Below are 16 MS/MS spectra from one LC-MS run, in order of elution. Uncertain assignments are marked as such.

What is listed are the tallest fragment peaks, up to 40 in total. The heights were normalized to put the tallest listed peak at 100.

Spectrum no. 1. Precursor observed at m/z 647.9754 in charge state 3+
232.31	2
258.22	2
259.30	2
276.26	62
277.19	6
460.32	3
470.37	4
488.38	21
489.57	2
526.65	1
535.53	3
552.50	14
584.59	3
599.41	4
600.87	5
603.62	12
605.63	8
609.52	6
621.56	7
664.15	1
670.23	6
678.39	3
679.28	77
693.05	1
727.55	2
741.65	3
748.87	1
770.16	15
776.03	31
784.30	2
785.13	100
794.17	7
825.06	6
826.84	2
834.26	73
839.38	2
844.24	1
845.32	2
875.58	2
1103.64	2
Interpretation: (+229.16)-TEVSETARPSS(+79.97)PDTR
Estimated confidence: 0.95
Close rivals: (+229.16)-TEVSETARPS(+79.97)SPDTR (0.05)
The doubt is over which residue is modified.
Modified residues: a TMT 6/10/11-plex tag on the N-terminus and phosphorylation on S11
From protein: Zinc finger BED domain-containing protein 4 (ZBED4, O75132)
Precursor neutral mass: 1940.904 Da
Matched peaks, taking the likeliest candidate: 276.26: y(2)+, 460.32: b(2)+, 470.37: y(4)-H2O+, 488.38: y(4)+, 489.57: y(4)+ isotope, 535.53: y(10)-H3PO4++, 552.50: b(8)++, 584.59: y(10)++, 600.87: b(9)++, 679.28: b(11)-H3PO4++, 727.55: b(12)-H3PO4++, 776.03: b(12)++, 785.13: b(13)-H3PO4++, 825.06: b(13)-H2O++, 834.26: b(13)++, 839.38: y(7)+, 875.58: b(14)-H2O++, 1103.64: b(8)+

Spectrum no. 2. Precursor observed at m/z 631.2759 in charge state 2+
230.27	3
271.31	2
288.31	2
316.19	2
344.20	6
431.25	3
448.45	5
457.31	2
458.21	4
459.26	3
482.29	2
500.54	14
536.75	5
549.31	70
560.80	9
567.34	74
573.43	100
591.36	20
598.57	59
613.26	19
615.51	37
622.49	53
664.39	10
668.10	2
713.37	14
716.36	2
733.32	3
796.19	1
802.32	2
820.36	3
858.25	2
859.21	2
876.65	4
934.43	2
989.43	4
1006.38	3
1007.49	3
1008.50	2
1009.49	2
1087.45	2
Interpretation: (+229.16)-NSS(+79.97)DTC(+57.02)LR
Estimated confidence: 0.90
Close rivals: (+229.16)-NS(+79.97)SDTC(+57.02)LR (0.10)
The doubt is over which residue is modified.
Modified residues: a TMT 6/10/11-plex tag on the N-terminus, phosphorylation on S3 and carbamidomethylation on C6
From protein: TBC1 domain family member 22B (TBC1D22B, Q9NU19)
Precursor neutral mass: 1260.537 Da
Matched peaks, taking the likeliest candidate: 288.31: y(2)+, 344.20: b(1)+, 448.45: y(3)+, 500.54: b(3)-H3PO4+, 549.31: y(4)+, 598.57: b(3)+, 615.51: b(4)-H3PO4+, 622.49: prec-H2O++, 664.39: y(5)+, 713.37: b(4)+, 716.36: b(5)-H3PO4+, 733.32: y(6)-H3PO4+, 820.36: y(7)-H3PO4+, 876.65: b(6)-H3PO4+, 989.43: b(7)-H3PO4+, 1087.45: b(7)+

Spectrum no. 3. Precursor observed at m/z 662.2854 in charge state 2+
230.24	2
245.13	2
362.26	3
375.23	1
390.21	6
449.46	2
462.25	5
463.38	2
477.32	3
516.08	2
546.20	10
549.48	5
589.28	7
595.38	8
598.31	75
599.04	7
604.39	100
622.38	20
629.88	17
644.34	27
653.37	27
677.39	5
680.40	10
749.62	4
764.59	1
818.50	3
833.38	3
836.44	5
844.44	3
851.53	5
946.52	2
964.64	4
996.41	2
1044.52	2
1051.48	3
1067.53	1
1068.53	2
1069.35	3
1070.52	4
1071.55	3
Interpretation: (+229.16)-C(+57.02)SS(+79.97)MSSLSR
Estimated confidence: 0.95
Modified residues: a TMT 6/10/11-plex tag on the N-terminus, carbamidomethylation on C1 and phosphorylation on S3
From protein: Protein transport protein Sec16A (SEC16A, O15027)
Precursor neutral mass: 1322.556 Da
Matched peaks: 362.26: a(1)+, 390.21: b(1)+, 462.25: y(4)+, 463.38: y(4)+ isotope, 477.32: b(2)+, 546.20: b(3)-H3PO4+, 549.48: y(5)+, 644.34: b(3)+, 653.37: prec-H2O++, 677.39: b(4)-H3PO4+, 680.40: y(6)+, 836.44: y(8)-H3PO4+, 844.44: b(5)-H2O+, 851.53: b(6)-H3PO4+, 964.64: b(7)-H3PO4+, 1044.52: b(7)-H2O+, 1051.48: b(8)-H3PO4+

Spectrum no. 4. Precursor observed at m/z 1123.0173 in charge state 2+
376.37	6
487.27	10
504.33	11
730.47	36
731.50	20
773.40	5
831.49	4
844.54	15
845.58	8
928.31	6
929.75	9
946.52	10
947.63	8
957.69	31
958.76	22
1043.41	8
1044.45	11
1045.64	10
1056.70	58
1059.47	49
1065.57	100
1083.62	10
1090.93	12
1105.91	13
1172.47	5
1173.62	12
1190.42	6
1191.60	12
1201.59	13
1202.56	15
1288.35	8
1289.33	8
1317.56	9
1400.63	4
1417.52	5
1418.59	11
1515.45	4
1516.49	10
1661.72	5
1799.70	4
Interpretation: (+229.16)-TSS(+79.97)TNEDEDLNPEQK(+229.16)
Estimated confidence: 0.40
Close rivals: (+229.16)-TS(+79.97)STNEDEDLNPEQK(+229.16) (0.40); (+229.16)-TSST(+79.97)NEDEDLNPEQK(+229.16) (0.10); (+229.16)-T(+79.97)SSTNEDEDLNPEQK(+229.16) (0.05)
The doubt is over which residue is modified.
From protein: Transcription factor 12 (TCF12, Q99081)
Precursor neutral mass: 2244.020 Da
Matched peaks, taking the likeliest candidate: 376.37: y(1)+, 487.27: b(3)-H3PO4+ or y(2)-NH3+, 504.33: y(2)+, 730.47: y(4)+, 731.50: y(4)+ isotope, 831.49: b(6)-H3PO4+, 844.54: y(5)+, 845.58: y(5)+ isotope, 946.52: b(7)-H3PO4+, 957.69: y(6)+, 958.76: y(6)+ isotope, 1044.45: b(7)+, 1173.62: b(8)+, 1190.42: b(9)-H3PO4+, 1201.59: y(8)+, 1288.35: b(9)+, 1289.33: b(9)+ isotope, 1417.52: b(11)-H3PO4+, 1515.45: b(11)+

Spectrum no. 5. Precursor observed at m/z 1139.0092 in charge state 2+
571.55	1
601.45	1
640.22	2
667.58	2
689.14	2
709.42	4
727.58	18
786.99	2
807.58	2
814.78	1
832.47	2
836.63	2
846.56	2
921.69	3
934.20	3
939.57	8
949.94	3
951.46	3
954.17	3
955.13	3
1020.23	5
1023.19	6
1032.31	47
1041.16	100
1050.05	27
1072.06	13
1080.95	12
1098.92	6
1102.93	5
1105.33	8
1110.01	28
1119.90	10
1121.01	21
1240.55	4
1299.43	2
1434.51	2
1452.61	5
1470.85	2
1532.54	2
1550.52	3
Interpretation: (+229.16)-S(+79.97)SSQSGSGPSS(+79.97)PDSVLRPR
Estimated confidence: 0.15
Close rivals: (+229.16)-SS(+79.97)SQSGSGPSS(+79.97)PDSVLRPR (0.15); (+229.16)-SSS(+79.97)QSGSGPSS(+79.97)PDSVLRPR (0.15); (+229.16)-SSSQS(+79.97)GSGPSS(+79.97)PDSVLRPR (0.10)
The doubt is over which residue is modified.
Precursor neutral mass: 2276.004 Da
Matched peaks, taking the likeliest candidate: 601.45: b(4)-H3PO4+, 727.58: y(6)+, 832.47: b(7)-H3PO4+, 921.69: y(8)-H2O+, 939.57: y(8)+, 1240.55: b(11)-H3PO4+, 1434.51: y(13)+, 1452.61: b(13)-H3PO4+, 1532.54: b(13)-H2O+, 1550.52: b(13)+

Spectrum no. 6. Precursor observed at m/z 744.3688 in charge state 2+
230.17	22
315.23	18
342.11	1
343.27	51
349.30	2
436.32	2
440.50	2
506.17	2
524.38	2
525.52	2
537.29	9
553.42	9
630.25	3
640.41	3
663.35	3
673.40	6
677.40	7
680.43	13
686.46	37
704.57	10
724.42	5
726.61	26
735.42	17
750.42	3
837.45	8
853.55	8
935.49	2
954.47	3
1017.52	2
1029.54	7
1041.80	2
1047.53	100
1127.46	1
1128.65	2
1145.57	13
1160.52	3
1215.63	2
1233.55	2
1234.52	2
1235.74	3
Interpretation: (+229.16)-LPISSGS(+79.97)TSSSR
Estimated confidence: 0.70
Close rivals: (+229.16)-LPISS(+79.97)GSTSSSR (0.25)
The doubt is over which residue is modified.
From protein: Adhesion G-protein coupled receptor G1 (ADGRG1, Q9Y653)
Precursor neutral mass: 1486.723 Da
Matched peaks, taking the likeliest candidate: 315.23: a(1)+, 343.27: b(1)+, 349.30: y(3)+, 436.32: y(4)+, 537.29: y(5)+, 553.42: b(3)+, 640.41: b(4)+, 663.35: y(7)-H3PO4+, 735.42: prec-H2O++, 750.42: y(8)-H3PO4+, 837.45: y(9)-H3PO4+, 853.55: b(7)-H3PO4+, 935.49: y(9)+, 954.47: b(8)-H3PO4+, 1047.53: y(11)-H3PO4+, 1127.46: y(11)-H2O+, 1128.65: b(10)-H3PO4+, 1145.57: y(11)+, 1215.63: b(11)-H3PO4+

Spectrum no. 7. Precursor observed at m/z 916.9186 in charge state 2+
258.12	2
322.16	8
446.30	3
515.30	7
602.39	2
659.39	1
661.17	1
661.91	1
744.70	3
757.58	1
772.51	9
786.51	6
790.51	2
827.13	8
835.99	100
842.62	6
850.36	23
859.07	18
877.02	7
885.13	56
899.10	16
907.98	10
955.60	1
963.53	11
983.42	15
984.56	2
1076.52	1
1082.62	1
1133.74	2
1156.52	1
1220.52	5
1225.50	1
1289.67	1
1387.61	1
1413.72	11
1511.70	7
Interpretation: (+229.16)-SES(+79.97)SGILPNTTDM(+15.99)R
Estimated confidence: 0.95
Modified residues: a TMT 6/10/11-plex tag on the N-terminus, phosphorylation on S3 and oxidation on M13
From protein: A-kinase anchor protein 1, mitochondrial (AKAP1, Q92667)
Precursor neutral mass: 1831.823 Da
Matched peaks: 322.16: y(2)+, 446.30: b(2)+, 515.30: b(3)-H3PO4+, 602.39: b(4)-H3PO4+, 659.39: b(5)-H3PO4+, 772.51: b(6)-H3PO4+, 842.62: a(6)+, 850.36: y(7)+, 907.98: prec-H2O++, 963.53: y(8)+, 983.42: b(7)+, 984.56: b(7)+ isotope, 1133.74: y(10)+, 1220.52: y(11)+, 1289.67: y(12)-H3PO4+, 1413.72: b(12)-H3PO4+, 1511.70: b(12)+

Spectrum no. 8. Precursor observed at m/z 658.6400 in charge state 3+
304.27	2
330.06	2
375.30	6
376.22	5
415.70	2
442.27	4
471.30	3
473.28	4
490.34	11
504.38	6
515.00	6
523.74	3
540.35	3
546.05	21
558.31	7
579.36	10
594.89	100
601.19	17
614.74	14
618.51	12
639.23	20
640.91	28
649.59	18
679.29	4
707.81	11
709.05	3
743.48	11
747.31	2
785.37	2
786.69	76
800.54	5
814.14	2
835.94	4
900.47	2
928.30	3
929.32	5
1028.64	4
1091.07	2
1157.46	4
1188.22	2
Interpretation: (+229.16)-QLSVEPYS(+79.97)QEEAER
Estimated confidence: 0.95
Modified residues: a TMT 6/10/11-plex tag on the N-terminus and phosphorylation on S8
From protein: Zinc finger protein 593 (ZNF593, O00488)
Precursor neutral mass: 1972.898 Da
Matched peaks: 304.27: y(2)+, 375.30: y(3)+, 471.30: b(2)+, 504.38: y(4)+, 515.00: b(7)-H2O++, 540.35: b(3)-H2O+, 546.05: y(9)-H3PO4++ or y(8)++, 594.89: y(9)++, 743.48: y(6)-H2O+ or y(12)-H2O++, 786.69: b(5)+, 835.94: b(12)++, 928.30: y(7)+, 1028.64: b(7)-H2O+

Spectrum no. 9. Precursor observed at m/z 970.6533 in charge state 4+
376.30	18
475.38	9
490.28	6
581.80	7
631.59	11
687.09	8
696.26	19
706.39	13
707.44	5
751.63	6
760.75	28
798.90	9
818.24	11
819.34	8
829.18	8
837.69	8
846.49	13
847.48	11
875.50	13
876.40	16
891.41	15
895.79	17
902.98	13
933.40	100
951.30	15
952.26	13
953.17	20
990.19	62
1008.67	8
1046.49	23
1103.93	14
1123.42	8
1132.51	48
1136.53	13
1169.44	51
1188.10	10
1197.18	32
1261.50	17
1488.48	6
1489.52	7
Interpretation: (+229.16)-S(+79.97)AAEM(+15.99)YGSSFDLDYNLQRDYYGGMYS(+79.97)FPAR
Estimated confidence: 0.20
Close rivals: (+229.16)-SAAEM(+15.99)YGS(+79.97)SFDLDYNLQRDYYGGMYS(+79.97)FPAR (0.10); (+229.16)-SAAEM(+15.99)YGSS(+79.97)FDLDYNLQRDYYGGMYS(+79.97)FPAR (0.10)
The doubt is over which residue is modified.
Precursor neutral mass: 3878.584 Da
Matched peaks, taking the likeliest candidate: 490.28: y(4)+, 696.26: y(11)++, 891.41: y(21)+++, 895.79: y(14)++, 933.40: y(7)-H2O+, 951.30: y(7)+, 1132.51: y(28)-H2O+++ or y(28)-NH3+++, 1488.48: y(12)-H2O+, 1489.52: y(12)-NH3+

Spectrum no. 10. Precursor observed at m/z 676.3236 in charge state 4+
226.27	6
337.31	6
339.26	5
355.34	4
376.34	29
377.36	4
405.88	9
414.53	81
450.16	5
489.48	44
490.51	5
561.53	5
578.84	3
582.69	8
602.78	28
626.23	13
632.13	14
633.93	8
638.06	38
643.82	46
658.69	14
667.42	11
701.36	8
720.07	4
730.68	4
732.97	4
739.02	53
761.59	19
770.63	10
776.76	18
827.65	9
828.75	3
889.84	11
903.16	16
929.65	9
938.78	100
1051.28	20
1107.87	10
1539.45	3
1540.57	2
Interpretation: (+229.16)-RESESES(+79.97)DET(+79.97)PPAAPQLIK(+229.16)
Estimated confidence: 0.25
Close rivals: (+229.16)-RES(+79.97)ESES(+79.97)DETPPAAPQLIK(+229.16) (0.20); (+229.16)-RES(+79.97)ES(+79.97)ESDETPPAAPQLIK(+229.16) (0.15); (+229.16)-RES(+79.97)ESESDET(+79.97)PPAAPQLIK(+229.16) (0.10)
The doubt is over which residue is modified.
Precursor neutral mass: 2701.265 Da
Matched peaks, taking the likeliest candidate: 376.34: y(1)+, 377.36: y(1)+ isotope, 414.53: y(5)++, 450.16: y(6)++, 489.48: y(2)+, 490.51: y(2)+ isotope, 582.69: y(9)++, 730.68: y(4)+, 761.59: b(10)-H2O++, 770.63: b(10)++, 827.65: y(5)+, 828.75: y(5)+ isotope, 889.84: b(14)-H3PO4++, 903.16: b(13)++, 929.65: b(14)-H2O++ or b(6)-H2O+, 938.78: b(14)++, 1051.28: y(16)++ or b(16)++, 1107.87: b(17)++

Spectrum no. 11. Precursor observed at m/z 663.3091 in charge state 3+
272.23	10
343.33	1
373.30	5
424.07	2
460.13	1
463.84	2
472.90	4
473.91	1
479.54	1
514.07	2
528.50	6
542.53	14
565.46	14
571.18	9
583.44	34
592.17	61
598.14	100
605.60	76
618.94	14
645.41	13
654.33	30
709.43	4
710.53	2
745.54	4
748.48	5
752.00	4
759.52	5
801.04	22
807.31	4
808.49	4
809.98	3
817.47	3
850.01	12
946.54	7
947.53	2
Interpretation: (+229.16)-IYLES(+79.97)EHGS(+79.97)PLTPR
Estimated confidence: 0.99
Modified residues: a TMT 6/10/11-plex tag on the N-terminus, phosphorylation on S5 and phosphorylation on S9
From protein: BCL11 transcription factor A (BCL11A, Q9H165)
Precursor neutral mass: 1986.905 Da
Matched peaks: 272.23: y(2)+, 343.33: b(1)+, 373.30: y(3)+, 463.84: y(8)-H2O++, 472.90: y(8)++, 528.50: y(9)-H2O++, 542.53: b(7)-H3PO4++, 565.46: y(5)-H2O+, 571.18: b(8)-H3PO4++, 583.44: y(5)+, 654.33: b(9)-H3PO4++, 709.43: y(7)-H3PO4+, 710.53: y(7)-H3PO4+ isotope, 748.48: b(4)+, 752.00: b(10)++, 759.52: b(11)-H3PO4++, 807.31: y(7)+, 809.98: b(12)-H3PO4++, 817.47: b(5)-H3PO4+, 850.01: b(12)-H2O++, 946.54: b(6)-H3PO4+, 947.53: b(6)-H3PO4+ isotope

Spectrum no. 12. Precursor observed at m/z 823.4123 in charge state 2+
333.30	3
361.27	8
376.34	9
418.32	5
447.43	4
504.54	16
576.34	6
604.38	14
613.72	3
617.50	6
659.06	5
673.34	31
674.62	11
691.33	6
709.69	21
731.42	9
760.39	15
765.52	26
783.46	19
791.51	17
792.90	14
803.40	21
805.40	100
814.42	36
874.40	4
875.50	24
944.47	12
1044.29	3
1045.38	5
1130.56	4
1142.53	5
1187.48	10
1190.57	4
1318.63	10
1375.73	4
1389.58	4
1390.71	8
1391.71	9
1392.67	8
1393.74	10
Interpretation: (+229.16)-MGWSGS(+79.97)GGLGAK(+229.16)
Estimated confidence: 0.55
Close rivals: (+229.16)-MGWS(+79.97)GSGGLGAK(+229.16) (0.40)
The doubt is over which residue is modified.
From protein: Calcium homeostasis endoplasmic reticulum protein (CHERP, Q8IWX8)
Precursor neutral mass: 1644.810 Da
Matched peaks, taking the likeliest candidate: 333.30: a(1)+, 361.27: b(1)+, 376.34: y(1)+, 418.32: b(2)+, 447.43: y(2)+, 504.54: y(3)+, 576.34: a(3)+, 604.38: b(3)+, 617.50: y(4)+, 673.34: b(4)-H2O+, 674.62: y(5)+, 691.33: b(4)+, 731.42: y(6)+, 814.42: prec-H2O++, 874.40: b(7)-H3PO4+, 944.47: y(9)-H3PO4+ or a(7)+, 1130.56: y(10)-H3PO4+, 1142.53: b(9)+, 1187.48: y(11)-H3PO4+

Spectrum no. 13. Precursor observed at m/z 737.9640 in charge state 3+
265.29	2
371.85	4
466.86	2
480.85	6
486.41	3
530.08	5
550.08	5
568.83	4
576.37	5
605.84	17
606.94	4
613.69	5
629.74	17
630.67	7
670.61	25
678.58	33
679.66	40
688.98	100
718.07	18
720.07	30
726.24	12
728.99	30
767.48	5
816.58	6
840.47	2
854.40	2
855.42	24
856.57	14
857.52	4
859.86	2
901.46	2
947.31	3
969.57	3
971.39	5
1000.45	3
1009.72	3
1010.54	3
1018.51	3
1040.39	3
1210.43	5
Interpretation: (+229.16)-SGAMS(+79.97)PMSWNSDASTSEAS
Estimated confidence: 0.90
Modified residues: a TMT 6/10/11-plex tag on the N-terminus and phosphorylation on S5
From protein: FAS-associated death domain protein (FADD, Q13158)
Precursor neutral mass: 2210.870 Da
Matched peaks: 576.37: b(4)+, 670.61: b(10)-H2O++ or b(18)-H3PO4+++, 679.66: b(10)++, 726.24: b(5)-NH3+ or y(14)-H2O++, 816.58: b(13)++, 840.47: b(6)+, 854.40: y(9)+, 859.86: b(14)++, 901.46: b(15)-H2O++, 969.57: b(17)-H3PO4++, 971.39: b(7)+, 1018.51: b(17)++, 1040.39: b(8)-H2O+

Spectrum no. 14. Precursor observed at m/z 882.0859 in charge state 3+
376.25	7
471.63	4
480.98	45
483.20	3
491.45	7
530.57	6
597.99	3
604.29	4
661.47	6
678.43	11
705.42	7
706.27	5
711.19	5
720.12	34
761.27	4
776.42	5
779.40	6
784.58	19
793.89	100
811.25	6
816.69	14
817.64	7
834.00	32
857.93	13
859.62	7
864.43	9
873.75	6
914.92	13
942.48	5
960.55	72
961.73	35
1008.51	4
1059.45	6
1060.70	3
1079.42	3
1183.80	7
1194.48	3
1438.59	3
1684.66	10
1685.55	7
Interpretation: (+229.16)-AS(+79.97)PITNDGEDEFVPSDGLDK(+229.16)
Estimated confidence: 0.98
Modified residues: a TMT 6/10/11-plex tag on the N-terminus, phosphorylation on S2 and a TMT 6/10/11-plex tag on K20
From protein: DNA topoisomerase 2-beta (TOP2B, Q02880)
Precursor neutral mass: 2643.236 Da
Matched peaks: 376.25: y(1)+, 480.98: y(7)++, 491.45: y(2)+, 530.57: y(8)++, 604.29: y(3)+, 661.47: y(4)+, 678.43: b(4)+, 720.12: b(11)++, 761.27: b(5)-H2O+, 776.42: y(5)+, 779.40: b(5)+, 784.58: b(12)-H2O++, 834.00: b(13)-H2O++, 942.48: y(7)-H2O+, 960.55: y(7)+, 961.73: y(7)+ isotope, 1008.51: b(7)+, 1059.45: y(8)+, 1194.48: b(9)+, 1438.59: b(11)+, 1684.66: b(13)+, 1685.55: b(13)+ isotope

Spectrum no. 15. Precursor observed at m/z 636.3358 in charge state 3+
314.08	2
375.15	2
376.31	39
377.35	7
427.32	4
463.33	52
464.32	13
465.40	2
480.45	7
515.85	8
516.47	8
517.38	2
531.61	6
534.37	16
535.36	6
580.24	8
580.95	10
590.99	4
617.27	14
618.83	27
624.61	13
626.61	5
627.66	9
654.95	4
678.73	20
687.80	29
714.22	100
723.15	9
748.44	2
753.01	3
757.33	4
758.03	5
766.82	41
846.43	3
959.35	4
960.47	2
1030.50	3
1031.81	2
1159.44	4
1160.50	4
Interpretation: (+229.16)-TGSY(+79.97)GALAEITASK(+229.16)
Estimated confidence: 0.90
Close rivals: (+229.16)-TGS(+79.97)YGALAEITASK(+229.16) (0.05)
The doubt is over which residue is modified.
Modified residues: a TMT 6/10/11-plex tag on the N-terminus, phosphorylation on Y4 and a TMT 6/10/11-plex tag on K14
From protein: Protein phosphatase 1 regulatory subunit 12A (PPP1R12A, O14974)
Precursor neutral mass: 1905.986 Da
Matched peaks, taking the likeliest candidate: 376.31: y(1)+, 377.35: y(1)+ isotope, 463.33: y(2)+, 464.32: y(2)+ isotope, 480.45: b(7)++, 515.85: b(8)++, 531.61: y(8)++, 534.37: y(3)+, 535.36: y(3)+ isotope, 580.24: b(9)++, 617.27: y(4)-H2O+, 687.80: b(11)++, 714.22: b(12)-H2O++, 723.15: b(12)++, 748.44: y(5)+, 766.82: b(13)++, 846.43: b(6)+, 959.35: b(7)+, 960.47: b(7)+ isotope, 1030.50: b(8)+, 1159.44: b(9)+, 1160.50: b(9)+ isotope

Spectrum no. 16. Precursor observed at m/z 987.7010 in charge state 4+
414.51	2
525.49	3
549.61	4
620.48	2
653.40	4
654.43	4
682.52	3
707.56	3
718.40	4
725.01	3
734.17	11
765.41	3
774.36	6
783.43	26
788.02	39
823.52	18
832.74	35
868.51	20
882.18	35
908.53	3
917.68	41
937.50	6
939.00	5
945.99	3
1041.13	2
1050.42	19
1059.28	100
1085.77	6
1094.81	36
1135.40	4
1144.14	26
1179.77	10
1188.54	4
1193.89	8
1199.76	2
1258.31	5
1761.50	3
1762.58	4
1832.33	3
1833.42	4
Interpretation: (+229.16)-LAS(+79.97)PSGSTSSGLEVVAPEGTS(+79.97)APGGGPGTLDDSATIC(+57.02)R
Estimated confidence: 0.10
Close rivals: (+229.16)-LAS(+79.97)PSGS(+79.97)TSSGLEVVAPEGTSAPGGGPGTLDDSATIC(+57.02)R (0.10); (+229.16)-LAS(+79.97)PSGSTSS(+79.97)GLEVVAPEGTSAPGGGPGTLDDSATIC(+57.02)R (0.10); (+229.16)-LAS(+79.97)PSGSTS(+79.97)SGLEVVAPEGTSAPGGGPGTLDDSATIC(+57.02)R (0.10)
The doubt is over which residue is modified.
Precursor neutral mass: 3946.775 Da
Matched peaks, taking the likeliest candidate: 414.51: b(2)+, 620.48: y(5)+, 653.40: y(12)++, 707.56: y(6)+, 765.41: b(5)+, 937.50: y(8)+, 1041.13: y(21)-H2O++, 1050.42: y(9)+ or y(21)++

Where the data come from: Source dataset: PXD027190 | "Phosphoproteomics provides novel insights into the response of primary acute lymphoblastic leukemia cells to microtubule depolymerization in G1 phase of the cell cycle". The sample was taken from Homo sapiens. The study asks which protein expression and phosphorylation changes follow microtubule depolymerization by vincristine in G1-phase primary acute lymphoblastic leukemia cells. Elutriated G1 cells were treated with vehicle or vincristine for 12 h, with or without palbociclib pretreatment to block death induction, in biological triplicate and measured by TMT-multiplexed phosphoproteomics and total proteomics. The sample: strain: ALL-5 primary acute lymphoblastic leukemia cells; material: cells (G1 phase, elutriated); health: acute lymphoblastic leukemia; medium: Iscove's Modified Dulbecco's Medium with supplements; extract: phosphopeptide enriched (TiO2 and Fe-NTA). The digestion used trypsin. Instrument: Orbitrap Fusion Lumos. Fragments were measured at unit resolution, so match them within 0.5 m/z.